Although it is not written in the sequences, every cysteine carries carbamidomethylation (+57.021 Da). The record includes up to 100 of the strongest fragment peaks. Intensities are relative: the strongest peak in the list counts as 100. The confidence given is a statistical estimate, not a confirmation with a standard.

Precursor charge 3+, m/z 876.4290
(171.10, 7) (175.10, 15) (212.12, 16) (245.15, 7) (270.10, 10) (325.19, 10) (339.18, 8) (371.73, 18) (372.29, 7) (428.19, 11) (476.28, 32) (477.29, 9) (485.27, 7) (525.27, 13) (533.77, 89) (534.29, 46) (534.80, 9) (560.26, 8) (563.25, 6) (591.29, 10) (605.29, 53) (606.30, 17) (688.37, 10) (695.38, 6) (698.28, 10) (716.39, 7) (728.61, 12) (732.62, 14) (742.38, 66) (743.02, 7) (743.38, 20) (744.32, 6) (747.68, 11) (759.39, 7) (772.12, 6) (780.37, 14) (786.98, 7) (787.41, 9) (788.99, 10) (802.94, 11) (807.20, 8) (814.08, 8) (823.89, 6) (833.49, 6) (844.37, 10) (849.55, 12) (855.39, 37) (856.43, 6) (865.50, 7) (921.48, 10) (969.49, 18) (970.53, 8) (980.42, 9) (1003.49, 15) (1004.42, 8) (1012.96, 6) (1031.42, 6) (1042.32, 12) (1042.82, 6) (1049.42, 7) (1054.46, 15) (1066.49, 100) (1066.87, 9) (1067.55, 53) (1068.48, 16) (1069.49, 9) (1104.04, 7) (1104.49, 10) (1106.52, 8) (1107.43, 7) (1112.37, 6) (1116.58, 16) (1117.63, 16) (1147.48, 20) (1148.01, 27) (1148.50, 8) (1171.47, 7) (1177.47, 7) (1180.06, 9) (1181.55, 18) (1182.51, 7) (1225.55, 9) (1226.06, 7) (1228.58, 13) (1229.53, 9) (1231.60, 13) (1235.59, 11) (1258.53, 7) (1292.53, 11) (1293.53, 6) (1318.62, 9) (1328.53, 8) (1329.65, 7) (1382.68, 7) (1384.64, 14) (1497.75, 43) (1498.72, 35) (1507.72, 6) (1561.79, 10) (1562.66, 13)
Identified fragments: 175.10 is y_1; 476.28 is y_4; 605.29 is y_5; 742.38 is y_6; 855.39 is y_7; 969.49 is y_8; 485.27 is y_8++; 1066.49 is y_9; 533.77 is y_9++; 1181.55 is y_10; 1328.53 is y_11; 1012.96 is y_17++; 171.10 is b_2; 270.10 is b_3; 759.39 is b_7; 1561.79 is b_14; 1049.42 is y_9-NH3; 339.18 is b_4-H2O; 428.19 is y_7++ or a_5; 591.29 is y_10++ or y_15+++; 477.29 is y_4 13C; 606.30 is y_5 13C; 970.53 is y_8 13C; 1182.51 is y_10 13C; 1329.65 is y_11 13C
ID: LGVSVM(ox)RPEGQEFDPNLHEAVMR
Confidence in the match: 99%
PTMs: oxidation on M6 | Formula: C112H179N33O36S2 | Precursor error: +0.8 ppm | Share of listed intensity explained: 39% | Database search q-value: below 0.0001 | From protein: Protein GrpE (grpE, Q114R5) | Measured neutral mass: 2626.265 Da

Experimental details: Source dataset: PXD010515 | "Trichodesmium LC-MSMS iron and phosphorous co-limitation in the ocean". Sample species: Trichodesmium erythraeum IMS101. Experimental condition: strain: IMS101. Protease for the digest: trypsin. The spectra were recorded on Orbitrap Fusion. MS2 resolution: low (0.5 m/z tolerance).